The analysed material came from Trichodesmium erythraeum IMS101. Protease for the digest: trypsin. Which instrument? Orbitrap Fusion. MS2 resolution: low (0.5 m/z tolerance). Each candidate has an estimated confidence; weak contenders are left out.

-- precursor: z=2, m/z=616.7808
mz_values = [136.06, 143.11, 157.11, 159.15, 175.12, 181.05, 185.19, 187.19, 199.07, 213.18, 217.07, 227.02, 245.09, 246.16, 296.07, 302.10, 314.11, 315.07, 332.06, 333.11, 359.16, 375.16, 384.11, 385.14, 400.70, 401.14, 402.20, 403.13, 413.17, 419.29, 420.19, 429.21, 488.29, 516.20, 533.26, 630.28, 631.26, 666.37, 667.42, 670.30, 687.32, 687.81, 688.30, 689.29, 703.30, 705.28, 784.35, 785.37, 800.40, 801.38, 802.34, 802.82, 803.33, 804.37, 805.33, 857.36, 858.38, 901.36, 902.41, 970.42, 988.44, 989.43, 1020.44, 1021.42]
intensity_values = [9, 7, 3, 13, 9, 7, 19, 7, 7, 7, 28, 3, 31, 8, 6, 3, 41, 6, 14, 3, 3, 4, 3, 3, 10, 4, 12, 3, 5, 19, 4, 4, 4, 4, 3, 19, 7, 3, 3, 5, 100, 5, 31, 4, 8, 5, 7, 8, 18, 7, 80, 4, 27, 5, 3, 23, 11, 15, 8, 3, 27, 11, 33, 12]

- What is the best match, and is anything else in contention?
  1. DESVDGPNPFR	almost certain, 99%

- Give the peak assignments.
  y1 +R (175.12); y3 +PF (419.29); y4 +N (533.26); y5 +P (630.28); y6 +G (687.32); y7 +D (802.34); y8 +V (901.36); y9 +S (988.44); b2 +DE (245.09); b3 +S (332.06); y1-H2O (157.11); y3-H2O (401.14); y4-NH3 (516.20); y6-NH3 (670.30); y7-H2O (784.35); y7-NH3 (785.37); y9-H2O (970.42); b2-H2O (227.02); b3-H2O (314.11); b4-H2O (413.17); a2 (217.07); y3 isotope (420.19); y5 isotope (631.26); y8 isotope (902.41); y9 isotope (989.43)

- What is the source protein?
  Glutathione-dependent peroxiredoxin (Tery_0162, Q11A18), residues 17 to 27.

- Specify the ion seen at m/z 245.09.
  The ion at m/z 245.09 is b2, corresponding to the first 2 residues (DE), charge 1+.